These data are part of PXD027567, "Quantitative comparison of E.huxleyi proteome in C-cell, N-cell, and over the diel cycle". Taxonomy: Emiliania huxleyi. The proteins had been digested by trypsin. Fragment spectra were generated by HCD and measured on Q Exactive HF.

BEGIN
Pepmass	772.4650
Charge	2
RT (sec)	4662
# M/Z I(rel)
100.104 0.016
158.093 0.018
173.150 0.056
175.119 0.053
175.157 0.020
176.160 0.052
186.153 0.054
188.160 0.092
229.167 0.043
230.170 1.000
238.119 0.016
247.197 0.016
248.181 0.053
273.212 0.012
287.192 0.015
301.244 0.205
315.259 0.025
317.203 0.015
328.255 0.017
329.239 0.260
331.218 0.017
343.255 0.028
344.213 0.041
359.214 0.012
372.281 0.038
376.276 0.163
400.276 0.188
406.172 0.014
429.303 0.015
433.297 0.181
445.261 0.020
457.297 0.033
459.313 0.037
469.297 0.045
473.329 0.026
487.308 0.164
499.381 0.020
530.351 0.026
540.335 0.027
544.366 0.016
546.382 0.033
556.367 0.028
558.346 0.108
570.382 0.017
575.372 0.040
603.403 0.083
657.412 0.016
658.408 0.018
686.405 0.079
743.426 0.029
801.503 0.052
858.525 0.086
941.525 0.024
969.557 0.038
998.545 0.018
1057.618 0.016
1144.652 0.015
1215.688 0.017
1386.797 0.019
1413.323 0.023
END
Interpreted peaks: y1 = 376.276 | y2 = 433.297 | y3 = 546.382 | y4 = 603.403 | y6 = 801.503 | y7 = 858.525 | y9 = 1057.618 | y10 = 1144.652 | y11 = 1215.688 | b1 = 329.239 | b2 = 400.276 | b3 = 487.308 | b4 = 558.346 | b5 = 686.405 | b6 = 743.426 | b8 = 941.525 | b9 = 998.545 | y8-17 = 969.557 | b3-18 = 469.297 | b4-18 = 540.335 | a1 = 301.244 | a2 = 372.281 | a3 = 459.313 | a4 = 530.351 | a5 = 658.408 | whole tag = 230.170
Putative peptide: (tmt)-VASAQGPTGLGK(tmt)
Confidence: firm, 99%
Modifications: a TMT 6/10/11-plex tag on the N-terminus and a TMT 6/10/11-plex tag on K12; Monoisotopic mass: 1542.9135 Da; Bonds covered: 10 of 11; From protein: Photosystem II CP43 reaction center protein (psbC, Q4G396); Position in protein: 326-337; Organism: Emiliania huxleyi